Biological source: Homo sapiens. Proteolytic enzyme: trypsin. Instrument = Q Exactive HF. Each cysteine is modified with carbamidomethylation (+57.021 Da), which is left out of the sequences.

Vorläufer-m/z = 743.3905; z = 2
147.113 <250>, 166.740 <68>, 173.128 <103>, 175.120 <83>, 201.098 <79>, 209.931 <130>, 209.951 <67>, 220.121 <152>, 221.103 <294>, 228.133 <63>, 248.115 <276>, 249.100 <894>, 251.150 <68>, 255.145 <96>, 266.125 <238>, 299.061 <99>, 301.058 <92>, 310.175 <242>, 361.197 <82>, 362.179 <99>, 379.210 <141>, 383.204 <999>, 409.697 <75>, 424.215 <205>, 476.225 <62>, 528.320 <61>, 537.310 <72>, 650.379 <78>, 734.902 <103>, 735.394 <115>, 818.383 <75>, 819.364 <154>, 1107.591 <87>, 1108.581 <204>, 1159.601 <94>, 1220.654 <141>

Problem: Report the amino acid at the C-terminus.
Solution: Lysine, i.e. K.

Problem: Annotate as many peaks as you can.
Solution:
ion	m/z
y1	147.11
y2	310.18
y3	424.22
y4	537.31
y5	650.38
y10	1107.59
y11	1220.65
b2	266.13
b3	379.21
b2-H2O	248.12
b2-NH3	249.10
b3-H2O	361.20
b3-NH3	362.18
b5-NH3	476.23
b8-H2O	818.38
b8-NH3	819.36
b8-H2O++	409.70
b11-NH3	1159.60
int LN	228.13
int HL	251.15

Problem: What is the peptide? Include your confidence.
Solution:
* QHLGGSQQLLNYK [fairly confident, 90%]

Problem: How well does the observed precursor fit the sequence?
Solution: The computed m/z is 743.3941; the error is therefore -4.8 ppm.

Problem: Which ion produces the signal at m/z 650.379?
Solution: m/z 650.379 is y5: the last 5 residues (LLNYK), charge 1+.

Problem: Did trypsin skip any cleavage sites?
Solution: It has none.